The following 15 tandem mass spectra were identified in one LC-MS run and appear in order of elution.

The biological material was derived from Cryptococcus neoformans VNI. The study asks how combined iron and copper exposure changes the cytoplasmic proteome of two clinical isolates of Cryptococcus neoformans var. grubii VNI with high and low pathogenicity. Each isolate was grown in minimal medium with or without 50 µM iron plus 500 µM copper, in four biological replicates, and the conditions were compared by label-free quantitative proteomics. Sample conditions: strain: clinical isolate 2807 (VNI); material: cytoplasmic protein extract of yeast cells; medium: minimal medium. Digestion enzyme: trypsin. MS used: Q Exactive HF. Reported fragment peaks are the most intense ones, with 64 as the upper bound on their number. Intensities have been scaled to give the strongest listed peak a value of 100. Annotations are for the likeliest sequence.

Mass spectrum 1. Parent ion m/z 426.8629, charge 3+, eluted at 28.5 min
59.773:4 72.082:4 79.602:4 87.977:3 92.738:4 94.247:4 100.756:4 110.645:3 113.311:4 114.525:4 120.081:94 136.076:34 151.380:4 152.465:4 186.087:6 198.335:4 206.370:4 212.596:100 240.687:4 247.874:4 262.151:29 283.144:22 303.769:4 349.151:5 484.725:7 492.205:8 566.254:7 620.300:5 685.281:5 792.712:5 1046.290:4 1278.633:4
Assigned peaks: y2 +SR at 262.151, y4 +DD at 492.205, y5 +K at 620.300, y8²⁺ +ANY at 484.725, y9²⁺ +Y at 566.254, a2 at 283.144, int AN at 186.087, int YAN at 349.151, F immonium at 120.081, Y immonium at 136.076
Putative peptide: FYANYKDDSR
ID confidence: 99%
Alternative assignments: none in contention
Molecular formula: C57H79N15O19; Error: -0.6 ppm; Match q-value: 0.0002

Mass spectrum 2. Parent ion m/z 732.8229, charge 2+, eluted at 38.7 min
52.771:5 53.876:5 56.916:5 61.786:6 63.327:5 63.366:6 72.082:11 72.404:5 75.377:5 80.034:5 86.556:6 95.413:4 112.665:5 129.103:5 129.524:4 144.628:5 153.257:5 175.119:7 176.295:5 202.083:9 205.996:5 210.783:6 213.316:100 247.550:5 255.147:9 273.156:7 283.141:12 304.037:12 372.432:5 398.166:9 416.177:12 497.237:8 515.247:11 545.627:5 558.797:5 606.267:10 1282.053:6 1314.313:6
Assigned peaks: y1 +R at 175.119, y5 at 606.267, b3 +GGS at 202.083, b5 +VD at 416.177, b6 +V at 515.247, b4-H2O at 283.141, b5-H2O at 398.166, b6-H2O at 497.237, V immonium at 72.082
Putative peptide: GGSVDVQSENAMDR
ID confidence: 90%
Alternative assignments: none in contention
Molecular formula: C56H93N19O25S; Error: +0.1 ppm; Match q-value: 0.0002

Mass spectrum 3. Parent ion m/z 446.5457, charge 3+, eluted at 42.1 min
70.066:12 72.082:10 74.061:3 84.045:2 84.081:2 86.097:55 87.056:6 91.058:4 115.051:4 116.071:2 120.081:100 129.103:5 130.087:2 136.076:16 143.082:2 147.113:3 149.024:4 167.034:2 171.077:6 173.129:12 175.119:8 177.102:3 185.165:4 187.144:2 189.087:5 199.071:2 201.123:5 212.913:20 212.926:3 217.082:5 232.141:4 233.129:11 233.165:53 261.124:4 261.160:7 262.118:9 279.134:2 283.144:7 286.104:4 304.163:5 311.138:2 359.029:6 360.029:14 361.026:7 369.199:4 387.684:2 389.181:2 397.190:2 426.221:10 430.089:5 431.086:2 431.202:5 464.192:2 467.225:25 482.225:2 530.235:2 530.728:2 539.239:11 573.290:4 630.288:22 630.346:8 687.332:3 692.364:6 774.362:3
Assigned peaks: y1 +R at 175.119, y2 +G at 232.141, y3 +H at 369.199, y4 +G at 426.221, y5 +F at 573.290, y6 +N at 687.332, y7 +S at 774.362, y7²⁺ at 387.684, y8²⁺ +S at 431.202, y10²⁺ +DT at 539.239, b2 +FI at 261.160, y10-H2O²⁺ at 530.235, y10-NH3²⁺ at 530.728, a2 at 233.165, int TS-H2O at 171.077, int TS at 189.087, int DT-H2O at 199.071, int DT at 217.082, int NF at 262.118, T immonium at 74.061, L/I immonium at 86.097, N immonium at 87.056, F immonium at 120.081
Putative peptide: FIDTSSNFGHGR
ID confidence: 99%
Alternative assignments: none in contention
Molecular formula: C58H84N18O19; Error: -0.6 ppm; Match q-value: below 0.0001

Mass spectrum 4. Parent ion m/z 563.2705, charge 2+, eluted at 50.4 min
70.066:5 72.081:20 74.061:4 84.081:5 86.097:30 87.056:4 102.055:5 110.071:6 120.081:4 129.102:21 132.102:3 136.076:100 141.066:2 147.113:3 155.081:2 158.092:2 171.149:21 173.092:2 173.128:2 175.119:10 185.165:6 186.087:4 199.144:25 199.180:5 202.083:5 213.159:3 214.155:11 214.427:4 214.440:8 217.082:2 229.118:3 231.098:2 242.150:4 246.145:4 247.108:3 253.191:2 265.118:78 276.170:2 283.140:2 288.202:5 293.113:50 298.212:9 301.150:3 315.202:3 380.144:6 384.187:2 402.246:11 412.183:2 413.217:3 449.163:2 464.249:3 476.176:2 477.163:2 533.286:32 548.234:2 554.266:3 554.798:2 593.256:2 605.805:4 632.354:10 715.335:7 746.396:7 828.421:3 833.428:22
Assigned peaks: y1 +R at 175.119, y2 +I at 288.202, y3 +N at 402.246, y4 +M at 533.286, y5 +V at 632.354, y6 +N at 746.396, y7 +S at 833.428, b2 +YE at 293.113, b3 +S at 380.144, b5 +NV at 593.256, y1-NH3 at 158.092, b4-H2O at 476.176, b4-NH3 at 477.163, a2 at 265.118, precursor-H2O²⁺ at 554.266, int SN at 202.083, int ES at 217.082, int SNV-H2O at 283.140, int SNV at 301.150, V immonium at 72.081, L/I immonium at 86.097, N immonium at 87.056, E immonium at 102.055, Y immonium at 136.076
Putative peptide: YESNVMNIR
ID confidence: 99%
Alternative assignments: none in contention
Molecular formula: C47H76N14O16S; Error: -1.8 ppm; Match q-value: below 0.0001

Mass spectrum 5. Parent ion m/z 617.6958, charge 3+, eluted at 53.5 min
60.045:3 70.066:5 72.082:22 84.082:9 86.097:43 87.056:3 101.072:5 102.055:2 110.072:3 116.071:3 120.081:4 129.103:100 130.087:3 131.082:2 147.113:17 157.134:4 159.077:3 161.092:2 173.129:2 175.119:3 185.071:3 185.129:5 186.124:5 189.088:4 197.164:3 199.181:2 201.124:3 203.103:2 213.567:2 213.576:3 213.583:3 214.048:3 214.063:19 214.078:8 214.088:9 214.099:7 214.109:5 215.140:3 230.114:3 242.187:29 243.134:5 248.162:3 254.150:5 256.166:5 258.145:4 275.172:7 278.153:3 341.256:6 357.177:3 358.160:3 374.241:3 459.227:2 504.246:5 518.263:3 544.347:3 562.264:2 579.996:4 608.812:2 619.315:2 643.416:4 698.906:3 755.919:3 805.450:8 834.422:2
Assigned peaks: y1 +K at 147.113, y2 +Q at 275.172, y3 +V at 374.241, y5 +VA at 544.347, y6 +V at 643.416, y15²⁺ at 755.919, y16²⁺ +V at 805.450, b2 +IK at 242.187, b3 +V at 341.256, y1-H2O at 129.103, y1-NH3 at 130.087, y2-NH3 at 258.145, P immonium at 70.066, V immonium at 72.082, K-NH3 immonium at 84.082, L/I immonium at 86.097, Q immonium at 101.072
Putative peptide: IKVDGKPGQLGDVVAVQK
ID confidence: 90%
Alternative assignments: none in contention
Molecular formula: C82H143N23O25; Error: +1.6 ppm; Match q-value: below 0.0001

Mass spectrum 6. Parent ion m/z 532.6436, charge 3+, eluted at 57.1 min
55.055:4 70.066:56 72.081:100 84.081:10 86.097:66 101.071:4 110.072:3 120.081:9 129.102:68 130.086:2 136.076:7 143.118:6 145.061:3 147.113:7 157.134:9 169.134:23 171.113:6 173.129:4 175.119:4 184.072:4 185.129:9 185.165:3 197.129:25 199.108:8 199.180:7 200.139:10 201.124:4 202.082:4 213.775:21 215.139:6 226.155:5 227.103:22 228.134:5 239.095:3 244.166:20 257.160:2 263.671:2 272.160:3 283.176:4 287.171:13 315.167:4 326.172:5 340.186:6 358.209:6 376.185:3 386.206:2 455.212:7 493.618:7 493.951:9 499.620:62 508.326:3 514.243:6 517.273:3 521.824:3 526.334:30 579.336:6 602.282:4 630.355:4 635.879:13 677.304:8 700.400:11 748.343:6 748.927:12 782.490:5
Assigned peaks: y1 +K at 147.113, y2 +P at 244.166, y5 +PGK at 526.334, y5²⁺ at 263.671, y8 +GAK at 782.490, y10²⁺ +FI at 521.824, y11²⁺ +D at 579.336, y12²⁺ +I at 635.879, y13²⁺ +E at 700.400, y14²⁺ +P at 748.927, y14³⁺ at 499.620, b2 +VP at 197.129, b3 +E at 326.172, y1-H2O at 129.102, y1-NH3 at 130.086, y2-H2O at 226.155, a2 at 169.134, int IG-CO at 143.118, int IG at 171.113, int PE-CO at 199.108, int AK at 200.139, int PE at 227.103, int GAK at 257.160, int KPG at 283.176, int PEI at 340.186, int IDF at 376.185, int PEID at 455.212, int PEIDF at 602.282, P immonium at 70.066, V immonium at 72.081, K-NH3 immonium at 84.081, L/I immonium at 86.097, F immonium at 120.081
Putative peptide: VPEIDFIGAKPGKPK
ID confidence: 99%
Alternative assignments: none in contention
Molecular formula: C75H122N18O20; Error: +0.4 ppm; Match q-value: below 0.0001

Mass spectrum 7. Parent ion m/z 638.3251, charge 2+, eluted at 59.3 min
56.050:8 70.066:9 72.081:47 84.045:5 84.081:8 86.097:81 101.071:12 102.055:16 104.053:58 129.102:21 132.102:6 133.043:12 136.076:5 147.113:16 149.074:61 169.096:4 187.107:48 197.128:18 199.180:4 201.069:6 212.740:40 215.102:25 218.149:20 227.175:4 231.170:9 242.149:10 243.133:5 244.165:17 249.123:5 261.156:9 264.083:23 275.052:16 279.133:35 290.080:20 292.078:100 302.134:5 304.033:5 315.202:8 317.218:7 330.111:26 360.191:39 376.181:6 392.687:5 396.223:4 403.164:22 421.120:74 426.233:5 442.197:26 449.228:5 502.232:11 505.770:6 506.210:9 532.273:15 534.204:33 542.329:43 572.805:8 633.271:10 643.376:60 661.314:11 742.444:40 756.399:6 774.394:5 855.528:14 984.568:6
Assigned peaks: y1 +K at 147.113, y2 +A at 218.149, y3 +V at 317.218, y5 +PQ at 542.329, y6 +T at 643.376, y7 +V at 742.444, y8 +L at 855.528, y9 +E at 984.568, y10²⁺ +C[Carbamidomethyl] at 572.805, b2 +MC[Carbamidomethyl] at 292.078, b3 +E at 421.120, b4 +L at 534.204, b5 +V at 633.271, y1-H2O at 129.102, a2 at 264.083, a4 at 506.210, int EL at 243.133, int C[Carbamidomethyl]E at 290.080, int PQVA at 396.223, int C[Carbamidomethyl]EL at 403.164, int VTPQ at 426.233, int C[Carbamidomethyl]ELV at 502.232, P immonium at 70.066, V immonium at 72.081, E-H2O immonium at 84.045, K-NH3 immonium at 84.081, L/I immonium at 86.097, Q immonium at 101.071, E immonium at 102.055, M immonium at 104.053, C(cam) immonium at 133.043
Putative peptide: MC[Carbamidomethyl]ELVTPQVAK
ID confidence: 99%
Alternative assignments: none in contention
Molecular formula: C54H94N14O17S2; Error: -0.5 ppm; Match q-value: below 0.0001
Apparently also in the isolation window: NSRPNQSLLQIEGVDNK [z=3] - y2 at 261.156, y3 at 376.181, y5 at 532.273, y6 at 661.314, y7 at 774.394

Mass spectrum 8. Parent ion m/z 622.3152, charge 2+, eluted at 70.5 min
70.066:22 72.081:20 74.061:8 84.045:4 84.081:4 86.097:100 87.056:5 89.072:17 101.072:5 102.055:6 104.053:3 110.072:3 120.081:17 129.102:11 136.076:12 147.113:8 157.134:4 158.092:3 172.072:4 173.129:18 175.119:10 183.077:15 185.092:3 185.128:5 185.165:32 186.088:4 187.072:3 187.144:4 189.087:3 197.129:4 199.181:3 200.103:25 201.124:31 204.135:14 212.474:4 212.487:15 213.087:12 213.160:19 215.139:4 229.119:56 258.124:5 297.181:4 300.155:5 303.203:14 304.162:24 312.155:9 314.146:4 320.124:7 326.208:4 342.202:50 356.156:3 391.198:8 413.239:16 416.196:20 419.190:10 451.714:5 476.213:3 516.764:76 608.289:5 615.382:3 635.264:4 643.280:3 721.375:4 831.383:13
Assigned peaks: y1 +R at 175.119, y2 +E at 304.162, y3 +D at 419.190, y5 +TD at 635.264, y7 +PV at 831.383, y7²⁺ at 416.196, y8²⁺ +A at 451.714, b2 +DL at 229.119, b3 +I at 342.202, b4 +A at 413.239, y1-NH3 at 158.092, a2 at 201.124, int IA-CO at 157.134, int IA at 185.128, int PV at 197.129, P immonium at 70.066, V immonium at 72.081, T immonium at 74.061, E-H2O immonium at 84.045, L/I immonium at 86.097, E immonium at 102.055
Putative peptide: DLIAPVTDDER
ID confidence: 99%
Alternative assignments: none in contention
Molecular formula: C52H86N14O21; Error: +5.3 ppm; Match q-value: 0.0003

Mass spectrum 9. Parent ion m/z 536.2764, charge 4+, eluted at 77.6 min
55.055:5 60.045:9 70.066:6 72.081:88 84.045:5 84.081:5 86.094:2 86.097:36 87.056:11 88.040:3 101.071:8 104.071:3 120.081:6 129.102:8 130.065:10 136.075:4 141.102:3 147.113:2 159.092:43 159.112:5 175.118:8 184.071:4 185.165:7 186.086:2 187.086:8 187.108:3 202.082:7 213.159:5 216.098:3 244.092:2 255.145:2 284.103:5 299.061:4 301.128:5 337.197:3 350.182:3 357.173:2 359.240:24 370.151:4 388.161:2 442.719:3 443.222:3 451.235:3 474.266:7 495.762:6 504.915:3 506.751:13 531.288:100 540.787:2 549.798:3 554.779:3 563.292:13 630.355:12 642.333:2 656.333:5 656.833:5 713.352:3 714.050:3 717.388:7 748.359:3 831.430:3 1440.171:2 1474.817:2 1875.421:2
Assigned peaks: y1 +R at 175.118, y3 +AL at 359.240, y4 +D at 474.266, y5 +G at 531.288, y6 +V at 630.355, y7 +S at 717.388, y8 +N at 831.430, b3 +KAH at 337.197, b6²⁺ +YAQ at 350.182, b8²⁺ +GQ at 442.719, b9²⁺ +Q at 506.751, b10²⁺ +L at 563.292, b11²⁺ +W at 656.333, b12²⁺ +N at 713.352, b13³⁺ +S at 504.915, b10-NH3²⁺ at 554.779, b13-NH3²⁺ at 748.359, int SV-CO at 159.112, int NS-H2O at 184.071, int QG at 186.086, int SV at 187.108, int NS at 202.082, int GDA at 244.092, int HY at 301.128, int WNS-H2O at 370.151, int WNS at 388.161, S immonium at 60.045, V immonium at 72.081, Q-NH3 immonium at 84.045, K-NH3 immonium at 84.081, L/I immonium at 86.097, N immonium at 87.056, D immonium at 88.040, Q immonium at 101.071, Y immonium at 136.075, W immonium at 159.092, b8²⁺+i at 443.222, b11²⁺+i at 656.833
Putative peptide: KAHYAQGQQLWNSVGDALR
ID confidence: 99%
Alternative assignments: none in contention
Molecular formula: C94H144N30O28; Error: -0.1 ppm; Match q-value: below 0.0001

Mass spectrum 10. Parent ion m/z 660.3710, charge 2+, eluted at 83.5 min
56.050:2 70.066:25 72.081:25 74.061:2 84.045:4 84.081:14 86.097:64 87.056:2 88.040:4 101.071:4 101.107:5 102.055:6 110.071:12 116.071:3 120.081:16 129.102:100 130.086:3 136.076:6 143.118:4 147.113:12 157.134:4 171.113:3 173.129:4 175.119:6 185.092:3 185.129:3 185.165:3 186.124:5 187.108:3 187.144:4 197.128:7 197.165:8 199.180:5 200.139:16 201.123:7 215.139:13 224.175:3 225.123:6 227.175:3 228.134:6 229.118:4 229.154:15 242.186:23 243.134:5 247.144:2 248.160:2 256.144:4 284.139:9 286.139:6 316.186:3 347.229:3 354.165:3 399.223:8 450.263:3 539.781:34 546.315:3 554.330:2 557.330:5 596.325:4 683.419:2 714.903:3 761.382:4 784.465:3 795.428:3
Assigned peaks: y1 +K at 147.113, y2 +T at 248.160, y3 +V at 347.229, y7 at 795.428, y9²⁺ +PW at 539.781, y10²⁺ +I at 596.325, b2 +KI at 242.186, y1-H2O at 129.102, y1-NH3 at 130.086, b2-H2O at 224.175, a1 at 101.107, P immonium at 70.066, V immonium at 72.081, T immonium at 74.061, K-NH3 immonium at 84.081, L/I immonium at 86.097, D immonium at 88.040, F immonium at 120.081
Putative peptide: KIPWFVSDVTK
ID confidence: 99%
Alternative assignments: none in contention
Molecular formula: C64H98N14O16; Error: -0.8 ppm; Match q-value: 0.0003

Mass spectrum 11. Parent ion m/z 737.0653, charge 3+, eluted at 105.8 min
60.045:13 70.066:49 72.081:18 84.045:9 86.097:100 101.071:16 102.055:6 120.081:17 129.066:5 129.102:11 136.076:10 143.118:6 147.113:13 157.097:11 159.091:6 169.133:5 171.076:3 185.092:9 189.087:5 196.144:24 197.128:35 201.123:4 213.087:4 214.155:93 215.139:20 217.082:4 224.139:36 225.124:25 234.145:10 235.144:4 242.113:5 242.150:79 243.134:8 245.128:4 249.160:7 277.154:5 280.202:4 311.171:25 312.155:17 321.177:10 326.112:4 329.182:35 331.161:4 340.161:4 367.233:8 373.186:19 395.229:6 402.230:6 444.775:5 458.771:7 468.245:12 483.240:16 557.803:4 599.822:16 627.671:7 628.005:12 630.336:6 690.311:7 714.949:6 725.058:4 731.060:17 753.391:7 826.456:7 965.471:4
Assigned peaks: y1 +K at 147.113, y2 +S at 234.145, y3 +S at 321.177, y4 +F at 468.245, y6 +WV at 753.391, y8 +PD at 965.471, y8²⁺ at 483.240, y17³⁺ at 627.671, b2 +QL at 242.150, b3 +S at 329.182, y1-H2O at 129.102, b2-H2O at 224.139, b2-NH3 at 225.124, b3-H2O at 311.171, b3-NH3 at 312.155, b11-NH3²⁺ at 557.803, a1 at 101.071, a2 at 214.155, precursor-H2O³⁺ at 731.060, int SP-CO at 157.097, int SP at 185.092, int LS at 201.123, int PD at 213.087, int PGQG at 340.161, int LSPP at 395.229, S immonium at 60.045, P immonium at 70.066, V immonium at 72.081, Q-NH3 immonium at 84.045, L/I immonium at 86.097, F immonium at 120.081, W immonium at 159.091, y17³⁺+i at 628.005
Putative peptide: QLSPPIRPGQGLPDWVFSSK
ID confidence: 90%
Alternative assignments: none in contention
Molecular formula: C102H157N27O28; Error: +2.2 ppm; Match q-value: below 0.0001

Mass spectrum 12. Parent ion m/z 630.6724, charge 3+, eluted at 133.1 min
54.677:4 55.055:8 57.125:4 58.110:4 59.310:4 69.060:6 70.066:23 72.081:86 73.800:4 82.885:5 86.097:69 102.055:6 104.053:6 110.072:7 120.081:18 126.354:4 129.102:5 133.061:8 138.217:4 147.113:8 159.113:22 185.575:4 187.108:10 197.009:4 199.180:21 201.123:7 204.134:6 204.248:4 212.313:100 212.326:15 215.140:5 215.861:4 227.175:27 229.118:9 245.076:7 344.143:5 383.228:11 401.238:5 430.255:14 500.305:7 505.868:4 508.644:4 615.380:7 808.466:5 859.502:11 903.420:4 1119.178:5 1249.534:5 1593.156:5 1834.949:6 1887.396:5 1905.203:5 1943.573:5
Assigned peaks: y1 +K at 147.113, y2 +G at 204.134, y3²⁺ +L at 159.113, y6 +QGL at 615.380, y8 +PF at 859.502, y8²⁺ at 430.255, b2 +SV at 187.108, b4 +TL at 401.238, b5 +V at 500.305, y1-H2O at 129.102, b4-H2O at 383.228, int LL-CO at 199.180, int VT at 201.123, int TL at 215.140, int LL at 227.175, int EV at 229.118, int DE at 245.076, int DEV at 344.143, P immonium at 70.066, V immonium at 72.081, L/I immonium at 86.097, E immonium at 102.055, M immonium at 104.053, F immonium at 120.081
Putative peptide: SVTLVGMDEVPFQGLLGK
ID confidence: 90%
Alternative assignments: none in contention
Molecular formula: C85H140N20O26S; Error: -0.8 ppm; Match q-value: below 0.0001

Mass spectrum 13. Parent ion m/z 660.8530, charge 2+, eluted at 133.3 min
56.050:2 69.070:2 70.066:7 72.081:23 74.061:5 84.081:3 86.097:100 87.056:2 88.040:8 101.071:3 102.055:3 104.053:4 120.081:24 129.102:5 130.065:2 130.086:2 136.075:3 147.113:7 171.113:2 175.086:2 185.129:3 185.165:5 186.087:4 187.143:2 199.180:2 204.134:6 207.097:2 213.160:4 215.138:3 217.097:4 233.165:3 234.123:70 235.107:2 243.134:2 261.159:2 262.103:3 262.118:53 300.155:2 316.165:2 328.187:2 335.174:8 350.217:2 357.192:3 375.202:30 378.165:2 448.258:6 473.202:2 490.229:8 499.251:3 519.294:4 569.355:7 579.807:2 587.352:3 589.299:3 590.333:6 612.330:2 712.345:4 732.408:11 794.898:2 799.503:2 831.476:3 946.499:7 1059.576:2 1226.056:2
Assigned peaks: y1 +K at 147.113, y2 +G at 204.134, y3 +M at 335.174, y4 +I at 448.258, y5 +A at 519.294, y6 +A at 590.333, y8 +AA at 732.408, y9 +V at 831.476, y10 +D at 946.499, y11 +I at 1059.576, b2 +NF at 262.118, b3 +I at 375.202, b4 +D at 490.229, b5 +V at 589.299, y1-H2O at 129.102, y1-NH3 at 130.086, b3-H2O at 357.192, b4-NH3 at 473.202, a1 at 87.056, a2 at 234.123, int VA at 171.113, int AI at 185.129, int FI-CO at 233.165, int FI at 261.159, int IDV at 328.187, V immonium at 72.081, K-NH3 immonium at 84.081, L/I immonium at 86.097, D immonium at 88.040, M immonium at 104.053, F immonium at 120.081
Putative peptide: NFIDVAAAAIMGK
ID confidence: 99%
Alternative assignments: none in contention
Molecular formula: C59H97N15O17S; Error: +0.5 ppm; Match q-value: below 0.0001

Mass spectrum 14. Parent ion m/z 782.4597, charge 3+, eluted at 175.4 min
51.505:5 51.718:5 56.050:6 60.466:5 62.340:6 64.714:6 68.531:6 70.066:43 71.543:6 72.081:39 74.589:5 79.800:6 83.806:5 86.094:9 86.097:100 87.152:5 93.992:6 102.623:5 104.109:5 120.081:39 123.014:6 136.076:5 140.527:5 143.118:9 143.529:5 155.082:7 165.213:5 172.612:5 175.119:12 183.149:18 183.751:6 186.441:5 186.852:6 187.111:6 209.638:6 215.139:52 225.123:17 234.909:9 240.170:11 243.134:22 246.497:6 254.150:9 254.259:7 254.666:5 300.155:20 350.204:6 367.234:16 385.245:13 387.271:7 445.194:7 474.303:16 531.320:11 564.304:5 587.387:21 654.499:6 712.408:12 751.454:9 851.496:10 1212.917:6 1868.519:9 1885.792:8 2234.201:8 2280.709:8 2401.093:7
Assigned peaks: y1 +R at 175.119, y3 +LV at 387.271, y4 +S at 474.303, y5 +L at 587.387, y7 +TY at 851.496, y9²⁺ +PI at 531.320, b2 +EL at 243.134, b3 +G at 300.155, b2-H2O at 225.123, a2 at 215.139, int GP at 155.082, int LGIT at 385.245, P immonium at 70.066, V immonium at 72.081, L/I immonium at 86.097, F immonium at 120.081, Y immonium at 136.076
Putative peptide: ELGITTRPVLFGPITYLSLVR
ID confidence: 90%
Alternative assignments: none in contention
Molecular formula: C110H181N27O29; Error: +2.3 ppm; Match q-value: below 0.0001

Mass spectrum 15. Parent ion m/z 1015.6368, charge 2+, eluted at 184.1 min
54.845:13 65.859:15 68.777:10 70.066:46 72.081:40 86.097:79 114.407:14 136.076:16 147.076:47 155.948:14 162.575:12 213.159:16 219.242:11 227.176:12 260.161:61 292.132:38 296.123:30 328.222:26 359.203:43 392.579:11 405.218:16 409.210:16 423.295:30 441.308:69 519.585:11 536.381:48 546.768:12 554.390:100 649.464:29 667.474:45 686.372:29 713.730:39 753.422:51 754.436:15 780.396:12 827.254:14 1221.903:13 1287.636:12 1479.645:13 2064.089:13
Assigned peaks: y3 +PSR at 359.203, y7 at 753.422, b2 +LI at 227.176, b3 +T at 328.222, b4 +L at 441.308, b5 +L at 554.390, b6 +L at 667.474, b4-H2O at 423.295, b5-H2O at 536.381, b6-H2O at 649.464, P immonium at 70.066, L/I immonium at 86.097
Putative peptide: LITLLLPLLLSSPPSLPSR
ID confidence: 90%
Alternative assignments: none in contention
Molecular formula: C96H168N22O25; Error: +1.9 ppm; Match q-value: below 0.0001